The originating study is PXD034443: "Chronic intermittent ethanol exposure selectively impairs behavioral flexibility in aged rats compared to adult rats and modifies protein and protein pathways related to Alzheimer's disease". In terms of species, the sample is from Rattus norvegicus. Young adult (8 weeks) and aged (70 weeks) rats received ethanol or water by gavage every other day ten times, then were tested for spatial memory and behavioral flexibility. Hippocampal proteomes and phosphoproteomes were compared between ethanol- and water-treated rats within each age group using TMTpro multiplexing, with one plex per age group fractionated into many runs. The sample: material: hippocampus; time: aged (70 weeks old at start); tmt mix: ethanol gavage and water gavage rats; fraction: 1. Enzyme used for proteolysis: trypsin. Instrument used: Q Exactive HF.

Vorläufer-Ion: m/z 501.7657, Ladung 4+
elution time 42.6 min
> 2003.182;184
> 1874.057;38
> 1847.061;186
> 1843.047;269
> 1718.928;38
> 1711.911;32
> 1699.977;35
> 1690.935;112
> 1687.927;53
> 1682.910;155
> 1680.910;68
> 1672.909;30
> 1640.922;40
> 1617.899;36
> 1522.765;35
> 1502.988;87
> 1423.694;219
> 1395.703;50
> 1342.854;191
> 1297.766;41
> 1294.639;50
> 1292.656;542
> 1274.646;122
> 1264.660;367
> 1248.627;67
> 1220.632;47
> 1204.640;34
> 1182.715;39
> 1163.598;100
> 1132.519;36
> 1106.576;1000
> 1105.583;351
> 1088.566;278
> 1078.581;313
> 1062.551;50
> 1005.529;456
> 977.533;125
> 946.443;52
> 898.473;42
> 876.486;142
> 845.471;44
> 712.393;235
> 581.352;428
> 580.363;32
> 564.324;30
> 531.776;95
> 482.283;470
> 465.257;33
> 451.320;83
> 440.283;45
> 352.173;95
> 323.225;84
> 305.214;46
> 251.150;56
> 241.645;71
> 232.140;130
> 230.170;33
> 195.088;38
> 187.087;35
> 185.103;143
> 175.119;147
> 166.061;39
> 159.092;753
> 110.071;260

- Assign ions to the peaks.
  y1 at 175.119; y2 at 232.140; y3(2+) at 185.103; y4 at 482.283; y4(2+) at 241.645; y5 at 581.352; y6 at 712.393; y7 at 898.473; b5 at 876.486; b6 at 1005.529; b7 at 1106.576; b8 at 1292.656; b9 at 1423.694; b10 at 1522.765; y3-17 at 352.173; y4-17 at 465.257; y5-17 at 564.324; b7-18 at 1088.566; b8-18 at 1274.646; a6 at 977.533; a7 at 1078.581; a8 at 1264.660; a9 at 1395.703; int. HG at 195.088; int. IH at 251.150; Imm-H at 110.071; Imm-W at 159.092; tag ion at 305.214

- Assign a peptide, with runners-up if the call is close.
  {"[TMTpro]-RNTAEETWMVIHGR": "very strong"}